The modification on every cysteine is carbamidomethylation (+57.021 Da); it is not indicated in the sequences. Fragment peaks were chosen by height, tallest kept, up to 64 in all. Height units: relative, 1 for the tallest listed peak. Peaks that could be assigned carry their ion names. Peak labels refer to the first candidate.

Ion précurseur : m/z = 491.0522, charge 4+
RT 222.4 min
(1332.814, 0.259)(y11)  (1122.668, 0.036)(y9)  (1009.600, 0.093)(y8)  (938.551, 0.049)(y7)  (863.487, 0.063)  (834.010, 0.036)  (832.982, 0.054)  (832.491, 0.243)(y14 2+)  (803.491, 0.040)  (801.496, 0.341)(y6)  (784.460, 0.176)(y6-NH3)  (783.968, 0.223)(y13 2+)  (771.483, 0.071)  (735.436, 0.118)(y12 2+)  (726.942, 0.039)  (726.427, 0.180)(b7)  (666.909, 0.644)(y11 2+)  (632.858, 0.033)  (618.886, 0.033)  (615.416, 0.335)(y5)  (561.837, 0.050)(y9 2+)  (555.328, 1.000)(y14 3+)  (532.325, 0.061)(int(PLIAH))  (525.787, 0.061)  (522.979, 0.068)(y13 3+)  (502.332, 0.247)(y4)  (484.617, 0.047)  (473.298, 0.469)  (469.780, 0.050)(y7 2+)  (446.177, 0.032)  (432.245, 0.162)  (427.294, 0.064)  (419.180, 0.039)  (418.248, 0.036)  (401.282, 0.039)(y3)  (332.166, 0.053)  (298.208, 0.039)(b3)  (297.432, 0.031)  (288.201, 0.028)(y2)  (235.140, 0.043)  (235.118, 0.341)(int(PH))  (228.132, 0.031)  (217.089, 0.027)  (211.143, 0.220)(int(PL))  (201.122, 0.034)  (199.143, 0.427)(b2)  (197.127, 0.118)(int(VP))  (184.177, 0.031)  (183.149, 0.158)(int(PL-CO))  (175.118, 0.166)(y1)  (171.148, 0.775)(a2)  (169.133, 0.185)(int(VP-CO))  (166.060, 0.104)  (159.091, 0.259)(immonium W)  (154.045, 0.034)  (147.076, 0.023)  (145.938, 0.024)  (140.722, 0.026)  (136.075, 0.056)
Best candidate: VVVPPHPLIAHWLTLLR
Probability correct: 99%
Chemical formula: C96H153N25O19
Theoretical neutral mass: 1960.1775 Da
Explained intensity: 79%
Cleavages seen: 15 of 16
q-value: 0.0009
Neutral mass: 1960.180 Da
Order not shown by the fragments: none

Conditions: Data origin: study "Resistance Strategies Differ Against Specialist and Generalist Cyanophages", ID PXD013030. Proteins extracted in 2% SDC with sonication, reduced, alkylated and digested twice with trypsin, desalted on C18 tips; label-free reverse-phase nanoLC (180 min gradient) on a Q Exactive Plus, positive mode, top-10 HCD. Sample details: organism: Synechococcus; treatment: cyanophage infection. The proteins were cleaved with trypsin. The technique used to fragment the peptides was HCD.